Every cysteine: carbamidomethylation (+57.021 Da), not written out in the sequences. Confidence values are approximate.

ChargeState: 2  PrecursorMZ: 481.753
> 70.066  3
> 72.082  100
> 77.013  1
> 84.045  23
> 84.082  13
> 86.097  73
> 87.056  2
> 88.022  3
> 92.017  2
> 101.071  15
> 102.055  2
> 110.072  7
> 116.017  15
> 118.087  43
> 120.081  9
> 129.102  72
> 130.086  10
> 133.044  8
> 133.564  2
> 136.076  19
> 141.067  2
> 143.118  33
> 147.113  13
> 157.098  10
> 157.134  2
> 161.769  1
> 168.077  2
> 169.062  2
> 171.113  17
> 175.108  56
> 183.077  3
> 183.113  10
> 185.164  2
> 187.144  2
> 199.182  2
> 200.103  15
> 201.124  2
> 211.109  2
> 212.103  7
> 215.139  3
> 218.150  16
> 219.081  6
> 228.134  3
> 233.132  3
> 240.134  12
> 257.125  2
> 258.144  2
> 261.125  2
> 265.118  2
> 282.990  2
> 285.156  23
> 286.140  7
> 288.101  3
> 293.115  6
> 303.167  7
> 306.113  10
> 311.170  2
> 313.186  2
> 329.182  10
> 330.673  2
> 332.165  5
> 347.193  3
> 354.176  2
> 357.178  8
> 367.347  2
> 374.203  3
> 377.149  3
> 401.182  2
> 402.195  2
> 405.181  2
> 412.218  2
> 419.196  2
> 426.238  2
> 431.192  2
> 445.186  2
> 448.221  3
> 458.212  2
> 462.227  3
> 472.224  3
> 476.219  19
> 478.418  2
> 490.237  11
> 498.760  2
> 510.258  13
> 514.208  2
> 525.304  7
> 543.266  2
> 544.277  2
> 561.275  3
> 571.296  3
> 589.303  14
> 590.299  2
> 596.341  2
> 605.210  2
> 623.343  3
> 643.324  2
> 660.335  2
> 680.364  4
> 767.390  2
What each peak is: 118.087 (y1), 175.108 (y2), 303.167 (y3), 374.203 (y4), 171.113 (b2), 258.144 (b3), 329.182 (b4), 476.219 (b5), 589.303 (b6), 660.335 (b7), 157.098 (y2-H2O), 285.156 (y3-H2O), 286.140 (y3-NH3), 357.178 (y4-NH3), 240.134 (b3-H2O), 311.170 (b4-H2O), 412.218 (b5-CH4SO), 458.212 (b5-H2O), 525.304 (b6-CH4SO), 571.296 (b6-H2O), 596.341 (b7-CH4SO), 143.118 (a2), 448.221 (a5), 200.103 (internal-AQ), 219.081 (internal-AM[+15.9949]), 233.132 (internal-M[+15.9949]I-CO), 257.125 (internal-AQG), 261.125 (internal-M[+15.9949]I), 288.101 (internal-SAM[+15.9949]-H2O), 306.113 (internal-SAM[+15.9949]), 313.186 (internal-IAQ), 332.165 (internal-AM[+15.9949]I), 377.149 (internal-ASAM[+15.9949]), 419.196 (internal-SAM[+15.9949]I), 72.082 (immonium V), 84.045 (immonium Q-NH3), 86.097 (immonium L/I), 101.071 (immonium Q)
Best candidate: VASAM[+15.9949]IAQGV
ID confidence: confident
PTMs: oxidation on M5
Molecular formula: C40H71N11O14S
Intensity explained: 63%
Measured neutral mass: 961.491 Da
Residues the ladder does not order: V1-A2

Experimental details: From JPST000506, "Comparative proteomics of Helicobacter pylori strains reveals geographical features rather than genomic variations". Experimental condition: organism: Helicobacter pylori. Digestion of the proteins employed trypsin.